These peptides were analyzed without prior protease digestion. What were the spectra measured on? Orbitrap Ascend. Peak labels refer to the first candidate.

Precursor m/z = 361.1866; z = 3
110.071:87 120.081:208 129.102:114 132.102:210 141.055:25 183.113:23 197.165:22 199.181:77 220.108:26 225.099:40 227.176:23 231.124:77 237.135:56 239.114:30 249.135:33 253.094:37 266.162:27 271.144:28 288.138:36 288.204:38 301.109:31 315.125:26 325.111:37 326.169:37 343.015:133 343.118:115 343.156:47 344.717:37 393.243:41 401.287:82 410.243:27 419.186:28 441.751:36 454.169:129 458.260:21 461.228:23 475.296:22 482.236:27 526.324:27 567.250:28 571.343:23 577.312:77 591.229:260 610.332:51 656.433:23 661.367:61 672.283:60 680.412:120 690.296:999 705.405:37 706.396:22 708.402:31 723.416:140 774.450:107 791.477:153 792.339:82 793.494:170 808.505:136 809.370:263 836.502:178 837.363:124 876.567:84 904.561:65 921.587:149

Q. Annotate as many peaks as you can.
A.
m/z 132.102: y(1) +L
m/z 237.135: b(2) +VH
m/z 461.228: b(4) +SH
m/z 288.138: b(5)++ +N
m/z 690.296: b(6) +D
m/z 837.363: b(7) +F
m/z 419.186: b(7)++
m/z 227.176: y(2)-H2O
m/z 672.283: b(6)-H2O
m/z 809.370: a(7)
m/z 454.169: internal-SHND
m/z 110.071: Imm-H
m/z 120.081: Imm-F

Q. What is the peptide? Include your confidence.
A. VHSHNDFLL
Probability correct: 99%
Lower-ranked matches: none found
Likely co-fragmented peptide: KHDTKLLIL (3+), giving b(2) 266.162, b(4) 482.236, b(5) 610.332, b(6) 723.416, b(7) 836.502